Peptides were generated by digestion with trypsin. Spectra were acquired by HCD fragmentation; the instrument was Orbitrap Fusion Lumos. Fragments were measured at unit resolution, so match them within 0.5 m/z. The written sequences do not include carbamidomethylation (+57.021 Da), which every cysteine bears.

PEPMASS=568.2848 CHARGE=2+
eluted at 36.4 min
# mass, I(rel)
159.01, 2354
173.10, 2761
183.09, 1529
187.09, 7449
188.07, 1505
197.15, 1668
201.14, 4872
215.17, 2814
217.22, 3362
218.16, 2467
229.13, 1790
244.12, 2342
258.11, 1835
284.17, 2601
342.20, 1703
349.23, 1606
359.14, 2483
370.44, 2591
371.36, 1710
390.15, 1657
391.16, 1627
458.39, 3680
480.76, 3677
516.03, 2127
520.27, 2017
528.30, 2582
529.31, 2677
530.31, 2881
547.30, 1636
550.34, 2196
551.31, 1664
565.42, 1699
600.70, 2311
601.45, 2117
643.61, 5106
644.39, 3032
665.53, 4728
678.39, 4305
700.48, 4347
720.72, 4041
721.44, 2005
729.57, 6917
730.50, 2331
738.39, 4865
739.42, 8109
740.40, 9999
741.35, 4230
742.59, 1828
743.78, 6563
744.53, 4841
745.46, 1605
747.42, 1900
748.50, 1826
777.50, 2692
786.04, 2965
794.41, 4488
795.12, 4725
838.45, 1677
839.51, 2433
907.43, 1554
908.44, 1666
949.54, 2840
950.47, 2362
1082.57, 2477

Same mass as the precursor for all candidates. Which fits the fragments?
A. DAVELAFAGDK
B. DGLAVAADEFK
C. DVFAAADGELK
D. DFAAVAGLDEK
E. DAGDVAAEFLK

E, which is DAGDVAAEFLK. Matches among the b and y ions: 5 for A, 2 for B, 2 for C, 2 for D and 10 for E.

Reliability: 0.95
Assignments:
y6 678.39
y7 777.50
y9 949.54
b2 187.09
b3 244.12
b4 359.14
b6 529.31
a2 159.01